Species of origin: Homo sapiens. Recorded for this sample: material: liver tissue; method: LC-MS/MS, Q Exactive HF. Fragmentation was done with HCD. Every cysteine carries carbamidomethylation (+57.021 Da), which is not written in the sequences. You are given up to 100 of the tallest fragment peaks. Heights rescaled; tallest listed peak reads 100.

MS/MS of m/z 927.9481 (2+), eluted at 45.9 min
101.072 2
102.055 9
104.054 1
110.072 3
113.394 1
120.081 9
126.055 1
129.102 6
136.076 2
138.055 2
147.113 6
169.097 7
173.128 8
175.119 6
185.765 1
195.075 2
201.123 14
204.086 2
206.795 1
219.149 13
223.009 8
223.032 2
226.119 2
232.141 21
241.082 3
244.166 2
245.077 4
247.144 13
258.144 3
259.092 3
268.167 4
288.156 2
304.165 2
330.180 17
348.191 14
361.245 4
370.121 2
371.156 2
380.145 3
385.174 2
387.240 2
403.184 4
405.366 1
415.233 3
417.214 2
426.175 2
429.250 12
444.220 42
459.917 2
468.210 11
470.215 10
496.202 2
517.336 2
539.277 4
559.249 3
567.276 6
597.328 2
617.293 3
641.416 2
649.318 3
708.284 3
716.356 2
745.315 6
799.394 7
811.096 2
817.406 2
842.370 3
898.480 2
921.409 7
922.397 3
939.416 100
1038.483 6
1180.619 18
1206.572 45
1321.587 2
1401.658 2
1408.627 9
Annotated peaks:
102.055 → E immonium
120.081 → F immonium
169.097 → internal PA
173.128 → internal VT-CO
175.119 → y1+
201.123 → internal VT
219.149 → a2+
232.141 → y2+
245.077 → internal ED
247.144 → b2+
268.167 → internal PAV
288.156 → internal TVS
330.180 → b3-H2O+
348.191 → b3+
371.156 → internal SDPA
403.184 → internal TVSD
429.250 → b4-H2O+
444.220 → y4+
470.215 → y9++
496.202 → internal PPGED
559.249 → y5+
649.318 → b6+
745.315 → y7+
799.394 → b8-H2O+
817.406 → b8+
842.370 → y8+
921.409 → y9-H2O+
922.397 → y9-NH3+
939.416 → y9+
1038.483 → y10+
1206.572 → y12+
1321.587 → y13+
1408.627 → y14+
Proposed peptide: FVTVSDPAVPPGEDPDGR [99%]
Modified residues: none; Formula: C81H123N21O29; Protein: Valine--tRNA ligase (VARS1, P26640); Taxon: Homo sapiens; Order taken from the database: F1-V2, P7-A8, G12-E13, P15-D16